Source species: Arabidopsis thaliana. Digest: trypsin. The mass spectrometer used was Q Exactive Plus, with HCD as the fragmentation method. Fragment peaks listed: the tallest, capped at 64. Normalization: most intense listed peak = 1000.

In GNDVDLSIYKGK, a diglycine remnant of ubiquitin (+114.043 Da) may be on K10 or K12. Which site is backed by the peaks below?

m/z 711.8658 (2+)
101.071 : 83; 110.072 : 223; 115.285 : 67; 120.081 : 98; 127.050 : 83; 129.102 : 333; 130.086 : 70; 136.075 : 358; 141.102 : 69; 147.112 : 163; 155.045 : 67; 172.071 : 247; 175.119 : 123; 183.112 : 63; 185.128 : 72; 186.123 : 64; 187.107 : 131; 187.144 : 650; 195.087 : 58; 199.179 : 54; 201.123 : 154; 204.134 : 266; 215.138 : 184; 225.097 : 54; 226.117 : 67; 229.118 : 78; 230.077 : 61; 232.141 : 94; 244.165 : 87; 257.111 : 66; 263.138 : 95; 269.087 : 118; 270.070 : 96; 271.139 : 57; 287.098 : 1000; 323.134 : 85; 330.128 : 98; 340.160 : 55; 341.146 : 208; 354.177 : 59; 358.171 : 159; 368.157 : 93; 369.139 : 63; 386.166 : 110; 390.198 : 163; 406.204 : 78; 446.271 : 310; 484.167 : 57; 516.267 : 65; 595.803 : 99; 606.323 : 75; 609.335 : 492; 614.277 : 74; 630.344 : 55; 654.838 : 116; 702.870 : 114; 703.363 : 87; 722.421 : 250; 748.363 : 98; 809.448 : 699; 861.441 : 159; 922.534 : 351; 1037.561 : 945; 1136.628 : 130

A fit to y1 at 147.112 and y2 at 204.134 is obtained with K10 and not with K12. The site is K10, that is, GNDVDLSIYK(+114.04)GK.

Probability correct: 99%
Identified fragments: b3 at 287.098 | y8 at 1037.561 | y6 at 809.448 | y4 at 609.335 | imm Y at 136.075 | y7 at 922.534 | y1-H2O at 129.102 | y3 at 446.271 | y2 at 204.134 | y5 at 722.421 | b2 at 172.071 | y1 at 147.112 | a4 at 358.171 | int(LS) at 201.123 | y2-NH3 at 187.107 | y9 at 1136.628 | b3-H2O at 269.087 | b4 at 386.166 | int(DVD) at 330.128 | b3-NH3 at 270.070 | b4-H2O at 368.157 | int(DL) at 229.118 | int(SIYK(+114.04)) at 606.323 | b6 at 614.277 | y1-NH3 at 130.086 | b2-NH3 at 155.045 | y2-H2O at 186.123 | int(LS-H2O) at 183.112 | b4-NH3 at 369.139 | int(ND) at 230.077 | b5-NH3 at 484.167